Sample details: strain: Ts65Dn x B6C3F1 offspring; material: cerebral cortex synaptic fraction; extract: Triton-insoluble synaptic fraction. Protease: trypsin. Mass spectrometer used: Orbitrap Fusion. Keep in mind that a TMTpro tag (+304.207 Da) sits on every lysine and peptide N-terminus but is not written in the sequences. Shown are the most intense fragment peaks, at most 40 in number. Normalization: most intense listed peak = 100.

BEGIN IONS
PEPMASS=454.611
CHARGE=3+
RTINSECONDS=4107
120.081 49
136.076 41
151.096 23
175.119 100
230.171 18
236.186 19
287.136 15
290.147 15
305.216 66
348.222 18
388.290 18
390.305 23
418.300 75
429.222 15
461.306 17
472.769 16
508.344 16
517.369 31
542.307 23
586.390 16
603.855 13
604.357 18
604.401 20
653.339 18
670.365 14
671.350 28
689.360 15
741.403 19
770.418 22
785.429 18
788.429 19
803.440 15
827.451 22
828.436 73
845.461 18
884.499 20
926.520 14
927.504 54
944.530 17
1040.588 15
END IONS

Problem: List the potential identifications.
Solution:
1) LVSAQIRDR (prob. 99%)

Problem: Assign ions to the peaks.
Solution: 175.119 y1, 418.300 b1, 828.436 y7-17, 305.216 tag ion, 927.504 y8-17, 517.369 b2, 542.307 y4-17, 390.305 a1, 827.451 y7-18, 604.401 b3, 741.403 y6-17, 845.461 y7, 944.530 y8, 472.769 y8^2, 586.390 b3-18, 290.147 y2, 287.136 internal SAQ, 429.222 y3-17, 670.365 y5-17, 926.520 y8-18